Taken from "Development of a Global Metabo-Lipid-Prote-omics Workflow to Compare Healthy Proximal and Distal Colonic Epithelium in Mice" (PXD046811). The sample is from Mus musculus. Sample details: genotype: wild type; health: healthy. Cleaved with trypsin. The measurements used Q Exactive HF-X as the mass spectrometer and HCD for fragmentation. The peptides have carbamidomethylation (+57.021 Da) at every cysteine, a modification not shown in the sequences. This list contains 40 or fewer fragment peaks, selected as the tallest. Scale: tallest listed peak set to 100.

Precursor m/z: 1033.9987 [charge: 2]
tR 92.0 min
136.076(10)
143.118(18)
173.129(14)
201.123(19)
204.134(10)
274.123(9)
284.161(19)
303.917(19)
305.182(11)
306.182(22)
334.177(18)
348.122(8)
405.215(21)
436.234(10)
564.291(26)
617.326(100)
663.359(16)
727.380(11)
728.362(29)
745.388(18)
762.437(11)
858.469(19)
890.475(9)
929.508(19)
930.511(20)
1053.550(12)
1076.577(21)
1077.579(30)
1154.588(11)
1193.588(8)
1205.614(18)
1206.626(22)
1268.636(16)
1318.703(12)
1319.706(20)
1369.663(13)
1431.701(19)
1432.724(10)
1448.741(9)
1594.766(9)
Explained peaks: a2 = 173.129; b2 = 201.123; y2 = 204.134; b3-18 = 284.161; y3 = 305.182; internal TMD = 348.122; y6 = 617.326; y7-18 = 727.380; y7-17 = 728.362; y7 = 745.388; y8 = 858.469; y9 = 929.508; y9 13C = 930.511; y10 = 1076.577; y10 13C = 1077.579; y11 = 1205.614; y11 13C = 1206.626; y12 = 1318.703; y12 13C = 1319.706; b13-18 = 1431.701
Possible sequences:
- VTTMDAELEFAIQPNTTGK as its M+1 isotope | less likely
Precursor neutral mass: 2065.983 Da (M+1 peak)